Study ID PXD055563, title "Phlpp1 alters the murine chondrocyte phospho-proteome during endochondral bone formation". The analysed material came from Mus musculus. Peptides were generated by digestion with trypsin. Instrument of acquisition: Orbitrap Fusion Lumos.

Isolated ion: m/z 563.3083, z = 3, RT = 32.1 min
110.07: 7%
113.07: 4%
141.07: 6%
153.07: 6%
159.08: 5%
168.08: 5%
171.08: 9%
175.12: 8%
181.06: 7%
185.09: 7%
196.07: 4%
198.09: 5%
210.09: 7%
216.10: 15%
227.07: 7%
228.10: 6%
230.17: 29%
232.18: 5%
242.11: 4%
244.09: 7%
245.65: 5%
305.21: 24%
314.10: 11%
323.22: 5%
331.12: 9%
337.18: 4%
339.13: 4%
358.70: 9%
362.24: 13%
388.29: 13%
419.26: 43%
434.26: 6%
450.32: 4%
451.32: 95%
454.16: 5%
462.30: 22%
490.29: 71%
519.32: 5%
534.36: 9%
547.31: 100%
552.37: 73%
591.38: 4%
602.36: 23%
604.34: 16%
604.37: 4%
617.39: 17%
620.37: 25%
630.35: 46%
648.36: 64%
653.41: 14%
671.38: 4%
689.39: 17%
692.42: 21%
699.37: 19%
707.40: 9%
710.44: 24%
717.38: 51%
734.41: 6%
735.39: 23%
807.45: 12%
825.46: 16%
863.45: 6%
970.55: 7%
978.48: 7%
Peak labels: 451.32 y(1) +K[TMTpro] | 552.37 y(2) +T | 653.41 y(3) +T | 710.44 y(4) +G | 825.46 y(5) +D | 362.24 b(1) +[TMTpro]-G | 419.26 b(2) +G | 490.29 b(3) +A | 547.31 b(4) +G | 648.36 b(5) +T | 735.39 b(6) +S | 863.45 b(7) +Q | 978.48 b(8) +D | 534.36 y(2)-18 | 692.42 y(4)-18 | 807.45 y(5)-18 | 630.35 b(5)-18 | 717.38 b(6)-18 | 462.30 a(3) | 519.32 a(4) | 620.37 a(5) | 707.40 a(6) | 141.07 GT-18 internal | 159.08 GT internal | 198.09 SQ-18 internal | 216.10 SQ internal | 244.09 QD internal | 331.12 SQD internal | 305.21 cleaved tag
Call: [TMTpro]-GGAGTSQDGTTK[TMTpro] (confident, 99%)
Mods: a TMTpro tag on the N-terminus and a TMTpro tag on K12
Formula: C57[13C]14H120N16[15N]4O26
Error: -0.2 ppm
Backbone bonds with an ion: 11 of 11
Protein's organism: Mus musculus
Neutral mass: 1686.903 Da